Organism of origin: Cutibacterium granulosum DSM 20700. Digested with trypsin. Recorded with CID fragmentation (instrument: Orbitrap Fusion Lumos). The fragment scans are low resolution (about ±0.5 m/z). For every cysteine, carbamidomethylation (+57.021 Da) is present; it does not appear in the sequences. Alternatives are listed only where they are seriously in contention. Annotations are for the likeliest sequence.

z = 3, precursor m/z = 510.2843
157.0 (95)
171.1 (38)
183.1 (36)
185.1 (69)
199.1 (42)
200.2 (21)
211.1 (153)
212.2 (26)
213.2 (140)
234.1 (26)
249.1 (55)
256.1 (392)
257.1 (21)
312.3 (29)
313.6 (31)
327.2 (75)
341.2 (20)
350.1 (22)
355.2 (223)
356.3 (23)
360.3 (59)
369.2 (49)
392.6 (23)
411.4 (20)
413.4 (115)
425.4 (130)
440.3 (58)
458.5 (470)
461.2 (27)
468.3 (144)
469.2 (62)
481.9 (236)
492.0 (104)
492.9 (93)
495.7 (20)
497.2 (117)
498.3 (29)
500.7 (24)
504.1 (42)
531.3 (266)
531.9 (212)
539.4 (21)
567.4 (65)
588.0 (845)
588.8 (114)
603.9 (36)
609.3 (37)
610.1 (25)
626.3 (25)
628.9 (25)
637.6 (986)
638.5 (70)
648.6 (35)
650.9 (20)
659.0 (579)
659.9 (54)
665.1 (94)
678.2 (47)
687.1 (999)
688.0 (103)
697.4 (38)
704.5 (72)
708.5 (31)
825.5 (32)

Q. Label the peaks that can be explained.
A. 360.3 y3, 497.2 y4, 626.3 y5, 697.4 y6, 825.5 y8, 413.4 y8²⁺, 481.9 y9²⁺, 531.3 y10²⁺, 588.0 y11²⁺, 637.6 y12²⁺, 425.4 y12³⁺, 687.1 y13²⁺, 458.5 y13³⁺, 157.0 b2, 256.1 b3, 355.2 b4, 468.3 b5, 567.4 b6, 704.5 b7, 356.3 b4+i, 469.2 b5+i, 498.3 y4+i

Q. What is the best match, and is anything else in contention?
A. GVVVIVHGAAEHQGR (confidence 0.99)

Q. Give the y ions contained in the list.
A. y3, y4, y5, y6, y8, y9, y10, y11, y12 and y13.